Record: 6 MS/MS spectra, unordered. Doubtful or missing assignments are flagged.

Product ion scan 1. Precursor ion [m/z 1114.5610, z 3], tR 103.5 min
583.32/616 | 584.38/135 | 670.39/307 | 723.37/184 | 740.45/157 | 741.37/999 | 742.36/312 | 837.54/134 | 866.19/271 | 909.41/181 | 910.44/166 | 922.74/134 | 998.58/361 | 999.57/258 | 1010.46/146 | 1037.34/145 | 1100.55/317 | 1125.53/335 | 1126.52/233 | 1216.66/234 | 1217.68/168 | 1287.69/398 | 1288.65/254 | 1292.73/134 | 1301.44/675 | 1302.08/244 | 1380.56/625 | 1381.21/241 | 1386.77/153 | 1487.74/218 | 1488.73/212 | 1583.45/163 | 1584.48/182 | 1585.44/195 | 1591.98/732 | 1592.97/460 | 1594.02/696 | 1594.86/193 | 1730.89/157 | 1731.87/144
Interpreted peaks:
998.58,y5
1216.66,y6 +W[Dioxidation]
1287.69,y7 +A
1386.77,y8 +V
1487.74,y9 +T
837.54,y10++ +W
1730.89,y11 +G
866.19,y11++
922.74,y12++ +L
1037.34,y15++ +GTA
1301.44,y21++
1380.56,y23++ +SA
583.32,b2 +[TMTpro]-YD
670.39,b3 +S
741.37,b4 +A
909.41,b6 +PA
1010.46,b7 +T
1125.53,b8 +D
1584.48,b24++
723.37,b4-H2O
584.38,b2 M+1
742.36,b4 M+1
999.57,y5 M+1
1126.52,b8 M+1
1217.68,y6 M+1
1288.65,y7 M+1
1488.73,y9 M+1
1731.87,y11 M+1
Peptide call: [TMTpro]-YDSAPATDGSGTALGWTVAW[Dioxidation]K[TMTpro]NNYR, 0.85
Mass error: +0.1 ppm; Explained intensity: 69%; Backbone bonds with an ion: 16 of 24

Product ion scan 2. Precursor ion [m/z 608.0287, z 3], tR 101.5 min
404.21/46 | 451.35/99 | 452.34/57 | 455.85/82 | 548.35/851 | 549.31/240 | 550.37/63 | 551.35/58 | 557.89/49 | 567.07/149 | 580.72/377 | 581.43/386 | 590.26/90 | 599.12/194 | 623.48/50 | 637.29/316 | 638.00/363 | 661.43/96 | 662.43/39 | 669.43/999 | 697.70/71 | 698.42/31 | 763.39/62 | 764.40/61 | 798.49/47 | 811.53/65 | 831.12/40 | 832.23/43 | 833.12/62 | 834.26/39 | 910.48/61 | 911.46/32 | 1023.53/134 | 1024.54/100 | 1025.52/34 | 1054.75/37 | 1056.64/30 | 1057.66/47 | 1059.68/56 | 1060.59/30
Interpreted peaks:
451.35,y1 +K[TMTpro]
548.35,y2 +P
661.43,y3 +L
798.49,y4 +H
763.39,b4
910.48,b5 +F
455.85,b5++
1023.53,b6 +L
580.72,b7++ +H
637.29,b8++ +L
549.31,y2 M+1
662.43,y3 M+1
1024.54,b6 M+1
Peptide call: [TMTpro]-C[Carbamidomethyl]GIQFLHLPK[TMTpro] at M+1, 0.99
Explained intensity: 44%; Backbone bonds with an ion: 6 of 9

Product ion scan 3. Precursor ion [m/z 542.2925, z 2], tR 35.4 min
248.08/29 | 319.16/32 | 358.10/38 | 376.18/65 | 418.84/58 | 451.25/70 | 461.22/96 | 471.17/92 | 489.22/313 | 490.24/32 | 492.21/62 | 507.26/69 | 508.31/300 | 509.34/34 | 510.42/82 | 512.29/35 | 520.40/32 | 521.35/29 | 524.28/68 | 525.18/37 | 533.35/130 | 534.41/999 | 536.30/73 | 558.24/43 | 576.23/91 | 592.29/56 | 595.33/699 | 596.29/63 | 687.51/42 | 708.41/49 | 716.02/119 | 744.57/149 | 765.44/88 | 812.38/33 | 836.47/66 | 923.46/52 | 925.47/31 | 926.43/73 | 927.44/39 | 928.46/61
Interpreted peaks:
451.25,y1 +K[TMTpro]
508.31,y2 +G
595.33,y3 +S
708.41,y4 +I
765.44,y5 +G
836.47,y6 +A
418.84,y6++
248.08,b2 +SC[Carbamidomethyl]
319.16,b3 +A
376.18,b4 +G
489.22,b5 +I
576.23,b6 +S
358.10,b4-H2O
471.17,b5-H2O
558.24,b6-H2O
461.22,a5
533.35,parent-H2O++
509.34,y2 M+1
596.29,y3 M+1
Peptide call: SC[Carbamidomethyl]AGISGK[TMTpro], 0.99
Mass error: -1.0 ppm; Explained intensity: 52%; Backbone bonds with an ion: 6 of 7

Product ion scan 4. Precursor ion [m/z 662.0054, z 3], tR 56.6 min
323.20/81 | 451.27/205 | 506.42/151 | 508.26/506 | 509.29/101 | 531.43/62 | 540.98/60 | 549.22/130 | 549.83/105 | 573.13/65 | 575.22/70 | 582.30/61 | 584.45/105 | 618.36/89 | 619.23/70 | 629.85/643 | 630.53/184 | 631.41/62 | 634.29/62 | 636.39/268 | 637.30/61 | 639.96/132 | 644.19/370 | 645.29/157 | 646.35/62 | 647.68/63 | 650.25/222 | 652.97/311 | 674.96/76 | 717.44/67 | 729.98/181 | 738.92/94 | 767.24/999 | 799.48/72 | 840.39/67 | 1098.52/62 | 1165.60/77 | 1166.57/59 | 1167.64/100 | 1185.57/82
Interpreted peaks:
451.27,y1 +K[TMTpro]
508.26,y2 +G
636.39,y3 +Q
799.48,y4 +Y
573.13,y9++
582.30,b3 +[TMTpro]-GGY
840.39,b7
506.42,b10++ +GGG
1098.52,b11 +S
549.83,b11++
1185.57,b12 +S
674.96,b13++ +Y
738.92,b14++ +Q
767.24,b15++ +G
618.36,y3-H2O
540.98,b11-H2O++
584.45,b12-H2O++
729.98,b14-H2O++
509.29,y2 M+1
637.30,y3 M+1
Peptide call: [TMTpro]-GGYGGGSGGGSSYQGK[TMTpro], 0.99
Mass error: +0.0 ppm; Explained intensity: 53%; Backbone bonds with an ion: 8 of 15

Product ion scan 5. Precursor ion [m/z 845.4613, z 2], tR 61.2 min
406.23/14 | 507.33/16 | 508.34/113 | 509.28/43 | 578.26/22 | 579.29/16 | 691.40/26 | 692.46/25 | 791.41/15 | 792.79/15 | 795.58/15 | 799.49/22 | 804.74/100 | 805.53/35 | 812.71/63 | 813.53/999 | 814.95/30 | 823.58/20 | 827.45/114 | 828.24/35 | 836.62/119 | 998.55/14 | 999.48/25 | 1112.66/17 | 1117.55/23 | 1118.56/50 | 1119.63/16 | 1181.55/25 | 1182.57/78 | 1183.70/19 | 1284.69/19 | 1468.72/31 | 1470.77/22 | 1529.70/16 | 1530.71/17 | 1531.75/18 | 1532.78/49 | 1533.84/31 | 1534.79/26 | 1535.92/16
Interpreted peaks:
508.34,y2 +GK[TMTpro]
1182.57,y8
406.23,b1 +[TMTpro]-T
507.33,b2 +T
578.26,b3 +A
691.40,b4 +L
1181.55,b8
509.28,y2 M+1
1183.70,y8 M+1
Peptide call: [TMTpro]-TTALNNM[Oxidation]DGK[TMTpro] at M+1, 0.80

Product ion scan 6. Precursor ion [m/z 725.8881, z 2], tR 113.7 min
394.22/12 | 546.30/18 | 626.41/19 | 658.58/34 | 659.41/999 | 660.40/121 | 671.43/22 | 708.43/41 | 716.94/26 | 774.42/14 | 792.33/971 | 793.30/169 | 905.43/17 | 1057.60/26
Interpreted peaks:
394.22,y3 +C[Carbamidomethyl]TN
792.33,y7
905.43,y8 +I
546.30,b2 +[TMTpro]-QI
659.41,b3 +I
1057.60,b7
716.94,parent-H2O++
660.40,b3 M+1
793.30,y7 M+1
Peptide call: [TMTpro]-QIIPPGFC[Carbamidomethyl]TN, 0.85
Mass error: +0.4 ppm; Explained intensity: 95%; Backbone bonds with an ion: 3 of 9

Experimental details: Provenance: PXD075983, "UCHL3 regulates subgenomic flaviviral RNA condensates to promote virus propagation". Sample origin: Homo sapiens. Biotin-labelled proteins captured on streptavidin magnetic beads, eluted by boiling, digested, TMT labelled, peptides fractionated; LC-MS/MS on Q Exactive Orbitrap. Conditions of this sample: strain: HEK293; material: streptavidin pulldown of cell lysate; extract: biotinylated proteins (BASU proximity labelling, streptavidin enrichment); mixed conditions: ZIKV sfRNA-BoxB or control RNA motif, Zika virus or mock infection. The protein sample was treated with trypsin for digestion. Instrument: Q Exactive HF; fragmentation: CID. Expect fragment mass errors of up to 0.5 m/z.